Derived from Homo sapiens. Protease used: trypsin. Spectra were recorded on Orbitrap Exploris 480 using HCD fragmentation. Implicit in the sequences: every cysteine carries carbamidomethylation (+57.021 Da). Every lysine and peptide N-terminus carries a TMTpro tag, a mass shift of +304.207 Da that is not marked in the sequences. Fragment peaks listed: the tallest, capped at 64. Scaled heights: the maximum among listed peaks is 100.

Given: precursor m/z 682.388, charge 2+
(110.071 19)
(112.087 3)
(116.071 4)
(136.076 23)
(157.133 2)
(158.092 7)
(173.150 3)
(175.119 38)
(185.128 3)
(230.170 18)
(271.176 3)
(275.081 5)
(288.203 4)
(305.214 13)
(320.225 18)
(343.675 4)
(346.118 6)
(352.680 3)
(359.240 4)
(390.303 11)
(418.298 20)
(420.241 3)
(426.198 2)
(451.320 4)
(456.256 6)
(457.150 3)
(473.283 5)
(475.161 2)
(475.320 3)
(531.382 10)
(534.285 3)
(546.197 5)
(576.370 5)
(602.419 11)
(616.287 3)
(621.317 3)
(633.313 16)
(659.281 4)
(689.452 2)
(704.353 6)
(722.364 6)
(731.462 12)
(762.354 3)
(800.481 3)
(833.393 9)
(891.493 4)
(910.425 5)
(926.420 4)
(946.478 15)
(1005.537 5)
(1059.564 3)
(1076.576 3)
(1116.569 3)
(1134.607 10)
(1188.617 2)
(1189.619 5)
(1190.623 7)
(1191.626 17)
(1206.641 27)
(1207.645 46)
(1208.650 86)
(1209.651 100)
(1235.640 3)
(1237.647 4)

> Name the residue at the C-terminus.
R = arginine.

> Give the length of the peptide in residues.
Its length is 9 residues.

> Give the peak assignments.
- y1, 175.119
- y2, 288.203
- y3, 359.240
- y4, 473.283
- y5, 633.313
- y6, 762.354
- y7, 833.393
- y8, 946.478
- b1, 418.298
- b2, 531.382
- b3, 602.419
- b4, 731.462
- b5, 891.493
- b6, 1005.537
- b7, 1076.576
- y1-NH3, 158.092
- y2-NH3, 271.176
- y4-NH3, 456.256
- y5-NH3, 616.287
- a1, 390.303
- int(CNA), 346.118
- int(AECN), 475.161
- imm R-NH3, 112.087
- intact tag, 305.214

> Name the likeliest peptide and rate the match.
IIAECNAIR
Reliability: almost certain
Other contenders: n/a